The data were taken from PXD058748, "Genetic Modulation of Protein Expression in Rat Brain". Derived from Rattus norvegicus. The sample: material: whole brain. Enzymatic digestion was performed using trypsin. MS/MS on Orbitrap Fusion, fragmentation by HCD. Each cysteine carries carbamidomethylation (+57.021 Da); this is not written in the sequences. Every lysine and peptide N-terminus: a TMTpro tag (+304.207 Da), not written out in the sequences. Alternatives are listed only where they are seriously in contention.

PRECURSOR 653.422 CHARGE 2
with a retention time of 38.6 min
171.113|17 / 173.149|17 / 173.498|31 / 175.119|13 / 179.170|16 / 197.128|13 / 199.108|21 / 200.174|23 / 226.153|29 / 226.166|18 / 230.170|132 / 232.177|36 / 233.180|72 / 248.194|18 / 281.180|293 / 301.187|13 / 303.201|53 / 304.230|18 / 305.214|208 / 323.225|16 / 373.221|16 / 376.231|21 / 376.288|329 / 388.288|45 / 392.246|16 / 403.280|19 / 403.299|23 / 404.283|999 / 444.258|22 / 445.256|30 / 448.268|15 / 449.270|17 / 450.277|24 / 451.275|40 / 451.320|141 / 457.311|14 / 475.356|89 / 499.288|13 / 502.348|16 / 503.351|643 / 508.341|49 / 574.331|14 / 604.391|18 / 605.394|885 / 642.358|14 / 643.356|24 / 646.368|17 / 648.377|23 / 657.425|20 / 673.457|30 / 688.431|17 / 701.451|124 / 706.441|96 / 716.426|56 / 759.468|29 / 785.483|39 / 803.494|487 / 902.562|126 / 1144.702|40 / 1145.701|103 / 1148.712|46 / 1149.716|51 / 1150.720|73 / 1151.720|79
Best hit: VVPTPGK (confidence 99%)
Elemental formula: C48[13C]14H106N10[15N]4O15 | Matched intensity: 71% | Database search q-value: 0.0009 | Species: Rattus norvegicus | Stretches of unproven order: none
Fragment ions: 171.11 internal-PT-CO, 197.13 internal-VP, 199.11 internal-PT, 305.21 tag ion, 376.29 a1, 404.28 b1, 451.32 y1, 475.36 a2, 503.35 b2, 508.34 y2, 605.39 y3, 673.46 a4, 688.43 y4-H2O, 701.45 b4, 706.44 y4, 785.48 y5-H2O, 803.49 y5, 902.56 y6